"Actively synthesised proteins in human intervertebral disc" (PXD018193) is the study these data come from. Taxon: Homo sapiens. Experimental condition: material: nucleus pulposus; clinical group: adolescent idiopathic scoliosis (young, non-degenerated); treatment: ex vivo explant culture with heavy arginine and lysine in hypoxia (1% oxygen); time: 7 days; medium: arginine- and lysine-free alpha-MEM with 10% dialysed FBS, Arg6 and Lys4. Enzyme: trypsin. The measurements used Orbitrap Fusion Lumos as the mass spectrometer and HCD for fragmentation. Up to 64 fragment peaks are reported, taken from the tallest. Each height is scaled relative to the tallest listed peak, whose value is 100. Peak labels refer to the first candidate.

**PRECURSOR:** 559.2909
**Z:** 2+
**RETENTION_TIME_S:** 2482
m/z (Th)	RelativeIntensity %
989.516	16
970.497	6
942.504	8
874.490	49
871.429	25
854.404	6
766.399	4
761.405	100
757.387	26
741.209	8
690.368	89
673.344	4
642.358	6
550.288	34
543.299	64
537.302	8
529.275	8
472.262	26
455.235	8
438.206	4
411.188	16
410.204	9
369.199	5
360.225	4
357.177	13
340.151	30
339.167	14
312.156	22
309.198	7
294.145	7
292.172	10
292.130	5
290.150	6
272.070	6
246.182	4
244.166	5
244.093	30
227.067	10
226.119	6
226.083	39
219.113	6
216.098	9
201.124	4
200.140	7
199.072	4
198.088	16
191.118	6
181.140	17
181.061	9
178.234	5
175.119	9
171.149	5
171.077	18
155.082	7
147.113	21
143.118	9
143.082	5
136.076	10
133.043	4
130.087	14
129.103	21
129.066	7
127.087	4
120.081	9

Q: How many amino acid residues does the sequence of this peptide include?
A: 9 residues.

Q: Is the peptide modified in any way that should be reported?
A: Yes. Mods: a heavy SILAC label on R9.

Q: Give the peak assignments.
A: 120.081 is imm F | 136.076 is imm Y | 181.140 is y1 | 191.118 is AF-CO internal | 216.098 is a2 | 219.113 is AF internal | 226.083 is b2-H2O | 227.067 is b2-NH3 | 244.093 is b2 | 290.150 is AFA internal | 292.130 is YQ internal | 292.172 is y2-NH3 | 309.198 is y2 | 339.167 is b3-H2O | 340.151 is b3-NH3 | 357.177 is b3 | 410.204 is b4-H2O | 411.188 is b4-NH3 | 455.235 is y3-NH3 | 472.262 is y3 | 543.299 is y4 | 550.288 is precursor-H2O^2+ | 673.344 is y5-NH3 | 690.368 is y5 | 761.405 is y6 | 874.490 is y7 | 989.516 is y8

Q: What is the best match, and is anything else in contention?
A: QDIAFAYQR[Label:13C(6)]
Confidence: 99%

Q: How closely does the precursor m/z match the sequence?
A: The calculated value is m/z 559.2902, and the resulting error is +1.2 ppm.

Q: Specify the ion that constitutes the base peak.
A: m/z 761.405 is assigned as y6, that is, the last 6 residues (AFAYQR), charge 1+.